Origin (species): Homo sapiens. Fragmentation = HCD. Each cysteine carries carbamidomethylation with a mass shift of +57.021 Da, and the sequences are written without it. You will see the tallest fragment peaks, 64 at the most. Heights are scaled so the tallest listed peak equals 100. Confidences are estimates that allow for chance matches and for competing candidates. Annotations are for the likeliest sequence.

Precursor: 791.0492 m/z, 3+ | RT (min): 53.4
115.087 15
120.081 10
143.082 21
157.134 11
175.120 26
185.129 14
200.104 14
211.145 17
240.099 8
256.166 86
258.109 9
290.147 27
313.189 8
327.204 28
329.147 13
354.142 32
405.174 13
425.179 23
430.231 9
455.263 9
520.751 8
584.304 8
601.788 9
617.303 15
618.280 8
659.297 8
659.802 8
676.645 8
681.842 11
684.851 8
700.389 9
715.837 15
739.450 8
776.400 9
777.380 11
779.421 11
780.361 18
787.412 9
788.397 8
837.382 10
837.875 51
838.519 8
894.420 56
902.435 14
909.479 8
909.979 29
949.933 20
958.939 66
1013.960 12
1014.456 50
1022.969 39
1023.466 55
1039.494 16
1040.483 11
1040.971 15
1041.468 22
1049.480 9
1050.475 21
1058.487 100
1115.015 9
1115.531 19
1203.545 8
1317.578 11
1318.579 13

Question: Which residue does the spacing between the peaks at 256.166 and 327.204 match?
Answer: Measured gap 71.038 versus residue mass 71.037: a match to alanine (A).

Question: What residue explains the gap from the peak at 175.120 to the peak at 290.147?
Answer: Taking the difference yields 115.027, in agreement with aspartate (D), residue mass 115.027.

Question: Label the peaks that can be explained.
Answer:
175.120	y1 +R
290.147	y2 +D
617.303	y5 +NVN
787.412	y7 +AV
902.435	y8 +D
1039.494	y9 +H
601.788	y10 2+ +Y
1317.578	y11 +D
659.297	y11 2+
715.837	y12 2+ +L
780.361	y13 2+ +E
837.875	y14 2+ +N[Deamidated]
894.420	y15 2+ +L
958.939	y16 2+ +E
1022.969	y17 2+ +Q
1058.487	y18 2+ +A
143.082	b2 +AA
256.166	b3 +I
327.204	b4 +A
455.263	b5 +Q
584.304	b6 +E
949.933	y16-H2O 2+
1013.960	y17-H2O 2+
1014.456	y17-NH3 2+
1049.480	y18-H2O 2+
115.087	a2
157.134	int AI-CO
185.129	int AI
200.104	int AQ
240.099	int QE-H2O
258.109	int QE
313.189	int IAQ
329.147	int AQE
659.802	y11 2+ 13C
1023.466	y17 2+ 13C
1318.579	y11 13C

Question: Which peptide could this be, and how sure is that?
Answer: AAIAQELN[Deamidated]ELDYHDAVNVNDR
Match probability: 0.99

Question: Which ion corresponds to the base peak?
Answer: mz=1058.487; ion=y18 2+; description=the last 18 residues (AQELNELDYHDAVNVNDR), charge 2+

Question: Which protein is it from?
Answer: Alpha-actinin-2 (ACTN2, P35609), residues 462 to 482.